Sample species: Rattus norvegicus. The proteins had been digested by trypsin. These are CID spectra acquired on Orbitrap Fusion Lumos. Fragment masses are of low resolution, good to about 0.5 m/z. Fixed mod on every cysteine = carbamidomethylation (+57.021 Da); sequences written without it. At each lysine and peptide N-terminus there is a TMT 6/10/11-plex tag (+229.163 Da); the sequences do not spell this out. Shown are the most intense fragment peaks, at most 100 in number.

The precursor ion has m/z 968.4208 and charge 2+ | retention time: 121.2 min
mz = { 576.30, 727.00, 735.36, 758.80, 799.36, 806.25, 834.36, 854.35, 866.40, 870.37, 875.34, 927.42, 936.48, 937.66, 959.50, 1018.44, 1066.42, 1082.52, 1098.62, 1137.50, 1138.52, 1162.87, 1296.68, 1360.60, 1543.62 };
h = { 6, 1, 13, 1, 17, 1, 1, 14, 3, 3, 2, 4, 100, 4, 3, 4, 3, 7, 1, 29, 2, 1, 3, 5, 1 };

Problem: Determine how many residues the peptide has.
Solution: Number of residues: 14.

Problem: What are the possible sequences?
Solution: YSM[Oxidation]GDAPDYDRSQW
ID confidence: very high

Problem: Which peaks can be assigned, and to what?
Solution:
* 576.30 = y4
* 854.35 = y6
* 1066.42 = y8
* 1137.50 = y9
* 1543.62 = y13
* 799.36 = b5
* 870.37 = b6
* 1082.52 = b8
* 1360.60 = b10
* 866.40 = b13++
* 959.50 = parent-H2O++
* 1138.52 = y9 M+1

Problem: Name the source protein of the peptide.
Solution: Glutathione S-transferase Mu 2 (Gstm2, P08010), residues 33 to 46; it is shared, with other genes numbering 1.

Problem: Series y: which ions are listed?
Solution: y4, y6, y8, y9 and y13.

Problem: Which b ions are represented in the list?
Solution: b5, b6, b8, b10 and b13.